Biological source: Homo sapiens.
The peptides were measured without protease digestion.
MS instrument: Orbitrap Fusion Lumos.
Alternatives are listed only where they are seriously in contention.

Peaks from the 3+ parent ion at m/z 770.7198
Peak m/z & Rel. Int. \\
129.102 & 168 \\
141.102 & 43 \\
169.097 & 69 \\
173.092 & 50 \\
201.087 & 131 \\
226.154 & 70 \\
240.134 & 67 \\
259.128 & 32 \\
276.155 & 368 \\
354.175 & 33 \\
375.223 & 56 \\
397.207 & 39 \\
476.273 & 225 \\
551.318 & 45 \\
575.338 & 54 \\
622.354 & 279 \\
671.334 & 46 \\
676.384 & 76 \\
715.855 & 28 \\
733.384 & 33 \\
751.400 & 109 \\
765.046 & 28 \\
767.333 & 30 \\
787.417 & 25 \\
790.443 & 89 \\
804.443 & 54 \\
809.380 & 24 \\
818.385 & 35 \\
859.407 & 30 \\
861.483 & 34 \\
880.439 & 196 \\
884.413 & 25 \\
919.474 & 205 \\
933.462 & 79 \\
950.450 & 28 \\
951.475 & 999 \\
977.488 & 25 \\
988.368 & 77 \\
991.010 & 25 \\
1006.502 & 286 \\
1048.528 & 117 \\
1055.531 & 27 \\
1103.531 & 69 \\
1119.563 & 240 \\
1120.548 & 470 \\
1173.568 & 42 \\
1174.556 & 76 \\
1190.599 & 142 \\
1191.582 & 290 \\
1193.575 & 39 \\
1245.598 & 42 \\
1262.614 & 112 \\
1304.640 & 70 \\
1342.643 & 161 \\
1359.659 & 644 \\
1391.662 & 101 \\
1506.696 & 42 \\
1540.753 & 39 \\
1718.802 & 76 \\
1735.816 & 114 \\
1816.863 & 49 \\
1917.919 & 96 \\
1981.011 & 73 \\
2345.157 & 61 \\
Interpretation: AEEPKPVEAPAANSDQTVTVKE, probability 0.99
PTMs: none
Calculated monoisotopic mass: 2309.1387 Da
Intensity explained: 91%
Bonds covered: 16 of 21
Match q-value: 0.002
Taxon: Homo sapiens
Precursor neutral mass: 2309.138 Da
Order not shown by the fragments: A1-E2, P4-V7, K21-E22
Identified fragments:
ion	m/z
AP-28 internal	141.102
AP internal	169.097
a2	173.092
b2	201.087
PK internal	226.154
APA internal	240.134
y2-17	259.128
y2	276.155
PAAN internal	354.175
y3	375.223
PVEA internal	397.207
y4	476.273
PKPVE internal	551.318
y5	575.338
PKPVEA internal	622.354
y13-18(2+)	671.334
y6	676.384
y14(2+)	715.855
b7-18	733.384
b7	751.400
precursor-17(3+)	765.046
y7-17	787.417
y7	804.443
b16-17(2+)	809.380
b17-18(2+)	859.407
b8	880.439
y8	919.474
b9-18	933.462
b9	951.475
y19(2+)	991.010
y9	1006.502
b10	1048.528
y20(2+)	1055.531
y10-17	1103.531
b11	1119.563
y10	1120.548
b12-17	1173.568
y11-17	1174.556
b12	1190.599
y11	1191.582
y12-17	1245.598
y12	1262.614
b13	1304.640
y13-17	1342.643
y13	1359.659
b14	1391.662
b15	1506.696
b17-17	1718.802
b17	1735.816
b18-18	1816.863
b19-18	1917.919
y19	1981.011